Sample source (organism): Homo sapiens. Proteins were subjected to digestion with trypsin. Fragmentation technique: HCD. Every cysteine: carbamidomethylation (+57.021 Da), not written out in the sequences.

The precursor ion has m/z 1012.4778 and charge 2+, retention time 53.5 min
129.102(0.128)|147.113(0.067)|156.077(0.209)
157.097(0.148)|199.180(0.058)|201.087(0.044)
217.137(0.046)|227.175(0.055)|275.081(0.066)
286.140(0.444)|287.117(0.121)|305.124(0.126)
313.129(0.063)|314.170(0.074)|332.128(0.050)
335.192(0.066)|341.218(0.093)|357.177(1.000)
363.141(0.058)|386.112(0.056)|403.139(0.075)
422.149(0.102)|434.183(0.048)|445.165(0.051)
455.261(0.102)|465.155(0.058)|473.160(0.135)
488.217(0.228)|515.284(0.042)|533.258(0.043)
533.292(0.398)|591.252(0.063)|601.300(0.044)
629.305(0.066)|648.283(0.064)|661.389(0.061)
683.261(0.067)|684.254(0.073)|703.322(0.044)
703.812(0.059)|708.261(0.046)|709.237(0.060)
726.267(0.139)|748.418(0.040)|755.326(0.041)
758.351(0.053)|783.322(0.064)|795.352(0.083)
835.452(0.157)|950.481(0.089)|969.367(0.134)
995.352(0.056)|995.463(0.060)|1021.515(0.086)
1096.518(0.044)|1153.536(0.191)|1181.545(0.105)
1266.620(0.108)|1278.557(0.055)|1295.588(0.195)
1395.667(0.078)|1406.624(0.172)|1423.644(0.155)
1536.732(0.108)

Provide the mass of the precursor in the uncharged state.
Computed: 2022.941 Da. Method: (m/z − 1.00728) × 2.

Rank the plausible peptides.
1. [Carbamyl]-LEAMIQNCADSSKPTSTK [99%]

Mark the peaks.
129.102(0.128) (a1)|147.113(0.067) (y1)|156.077(0.209) (?)
157.097(0.148) (b1)|199.180(0.058) (?)|201.087(0.044) (int(EA))
217.137(0.046) (?)|227.175(0.055) (?)|275.081(0.066) (int(NC))
286.140(0.444) (b2)|287.117(0.121) (?)|305.124(0.126) (?)
313.129(0.063) (?)|314.170(0.074) (?)|332.128(0.050) (int(EAM))
335.192(0.066) (y3)|341.218(0.093) (?)|357.177(1.000) (b3)
363.141(0.058) (?)|386.112(0.056) (?)|403.139(0.075) (int(QNC))
422.149(0.102) (?)|434.183(0.048) (?)|445.165(0.051) (?)
455.261(0.102) (?)|465.155(0.058) (?)|473.160(0.135) (?)
488.217(0.228) (b4)|515.284(0.042) (y5-H2O)|533.258(0.043) (?)
533.292(0.398) (y5)|591.252(0.063) (?)|601.300(0.044) (b5)
629.305(0.066) (?)|648.283(0.064) (?)|661.389(0.061) (y6)
683.261(0.067) (?)|684.254(0.073) (?)|703.322(0.044) (y13-H2O²⁺)
703.812(0.059) (y13-NH3²⁺)|708.261(0.046) (?)|709.237(0.060) (?)
726.267(0.139) (?)|748.418(0.040) (y7)|755.326(0.041) (?)
758.351(0.053) (?)|783.322(0.064) (?)|795.352(0.083) (?)
835.452(0.157) (y8)|950.481(0.089) (y9)|969.367(0.134) (?)
995.352(0.056) (?)|995.463(0.060) (?)|1021.515(0.086) (y10)
1096.518(0.044) (?)|1153.536(0.191) (?)|1181.545(0.105) (y11)
1266.620(0.108) (?)|1278.557(0.055) (y12-NH3)|1295.588(0.195) (y12)
1395.667(0.078) (?)|1406.624(0.172) (y13-NH3)|1423.644(0.155) (y13)
1536.732(0.108) (y14)

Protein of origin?
Sterile alpha motif domain-containing protein 9 (SAMD9, Q5K651), residues 714 to 731.